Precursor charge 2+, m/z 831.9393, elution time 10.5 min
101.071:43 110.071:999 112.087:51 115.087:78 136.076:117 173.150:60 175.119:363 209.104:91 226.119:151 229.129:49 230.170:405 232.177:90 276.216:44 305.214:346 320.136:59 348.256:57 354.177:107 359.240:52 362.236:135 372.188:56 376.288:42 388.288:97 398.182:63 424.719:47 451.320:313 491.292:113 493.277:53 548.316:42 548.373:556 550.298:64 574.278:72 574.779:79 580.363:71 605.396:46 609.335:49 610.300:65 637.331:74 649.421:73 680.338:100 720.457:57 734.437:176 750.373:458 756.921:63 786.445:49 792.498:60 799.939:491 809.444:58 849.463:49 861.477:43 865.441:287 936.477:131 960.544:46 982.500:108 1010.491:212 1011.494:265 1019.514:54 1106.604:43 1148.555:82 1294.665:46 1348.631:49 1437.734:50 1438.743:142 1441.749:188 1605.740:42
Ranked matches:
- [TMTpro]-GMGSLDAM[Oxidation]EK[TMTpro] 0.90
Formula: C57[13C]14H121N13[15N]4O23S2
Share of listed intensity explained: 28%
Cleavages seen: 8 of 9
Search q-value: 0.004
Peak identities:
| m/z | ion |
|---|---|
| 305.214 | intact tag |
| 362.236 | b1 |
| 451.320 | y1 |
| 493.277 | b2 |
| 550.298 | b3 |
| 580.363 | y2 |
| 609.335 | a4 |
| 637.331 | b4 |
| 734.437 | y4-CH4SO |
| 799.939 | prec-CH4SO++ |
| 849.463 | y5-CH4SO |
| 865.441 | b6 |
| 936.477 | b7 |
| 1019.514 | b8-CH4SO |
| 1106.604 | y8-CH4SO |
| 1148.555 | b9-CH4SO |

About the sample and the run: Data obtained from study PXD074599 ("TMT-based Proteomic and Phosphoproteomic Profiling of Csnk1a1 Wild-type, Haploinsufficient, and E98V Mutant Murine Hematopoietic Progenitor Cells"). Sampled organism(s): Mus musculus. Conditions of this sample: material: hematopoietic progenitor cells; extract: total proteome; mixed genotypes: Csnk1a1 wild type, heterozygous floxed, haploinsufficient, E98V mutant; fraction: 28. The digest was prepared with trypsin. Instrument: Orbitrap Exploris 480; fragmentation: HCD.